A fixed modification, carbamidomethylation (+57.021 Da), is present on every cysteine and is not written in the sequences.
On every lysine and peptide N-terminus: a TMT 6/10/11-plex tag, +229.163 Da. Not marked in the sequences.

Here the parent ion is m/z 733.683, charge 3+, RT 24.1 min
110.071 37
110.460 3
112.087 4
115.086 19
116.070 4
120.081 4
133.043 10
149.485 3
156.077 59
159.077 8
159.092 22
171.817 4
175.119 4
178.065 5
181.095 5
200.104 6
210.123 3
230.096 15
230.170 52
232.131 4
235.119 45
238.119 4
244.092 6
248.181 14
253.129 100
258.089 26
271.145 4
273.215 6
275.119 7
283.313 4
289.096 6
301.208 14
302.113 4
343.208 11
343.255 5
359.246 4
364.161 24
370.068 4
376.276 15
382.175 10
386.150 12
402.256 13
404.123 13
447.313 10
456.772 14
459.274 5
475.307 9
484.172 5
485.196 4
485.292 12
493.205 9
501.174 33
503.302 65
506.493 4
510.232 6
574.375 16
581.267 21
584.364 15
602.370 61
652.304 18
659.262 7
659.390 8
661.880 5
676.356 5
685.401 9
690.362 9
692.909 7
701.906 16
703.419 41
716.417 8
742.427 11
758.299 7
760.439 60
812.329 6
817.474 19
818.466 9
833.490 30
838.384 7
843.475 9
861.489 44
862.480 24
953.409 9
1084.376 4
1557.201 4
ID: ATTVTGTPCQDWAAQEPH
Match confidence: high
Theoretical neutral mass: 2198.0265 Da
Bonds covered: 15 of 17
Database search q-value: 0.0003
From protein: Plasminogen (PLG, P00747)
Position in protein: 494-511
Observed mass: 2198.027 Da
Cleavage: one end was not made by the enzyme
Order taken from the database: P8-Q10
Fragment assignments: 110.071 -> immonium H; 133.043 -> immonium C(cam); 156.077 -> y(1); 159.077 -> int TG; 159.092 -> immonium W; 200.104 -> int AQ; 230.096 -> int PC-CO; 230.170 -> cleaved tag; 235.119 -> y(2)-H2O; 244.092 -> int QD; 253.129 -> y(2); 258.089 -> int PC; 273.215 -> a(1); 289.096 -> int CQ; 301.208 -> b(1); 302.113 -> int DW; 364.161 -> y(3)-H2O; 382.175 -> y(3); 386.150 -> int PCQ; 402.256 -> b(2); 404.123 -> int CQD; 475.307 -> a(3); 485.292 -> b(3)-H2O; 493.205 -> y(4)-NH3; 501.174 -> int PCQD; 503.302 -> b(3); 510.232 -> y(4); 574.375 -> a(4); 581.267 -> y(5); 584.364 -> b(4)-H2O; 602.370 -> b(4); 652.304 -> y(6); 685.401 -> b(5)-H2O; 703.419 -> b(5); 742.427 -> b(6)-H2O; 760.439 -> b(6); 833.490 -> a(7); 838.384 -> y(7); 843.475 -> b(7)-H2O; 861.489 -> b(7); 953.409 -> y(8)

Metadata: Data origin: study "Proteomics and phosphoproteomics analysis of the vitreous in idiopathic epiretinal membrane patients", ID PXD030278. Sample: Homo sapiens. The sample: material: vitreous humor. The digest was prepared with trypsin. Spectra from Orbitrap Exploris 480, fragmentation method HCD.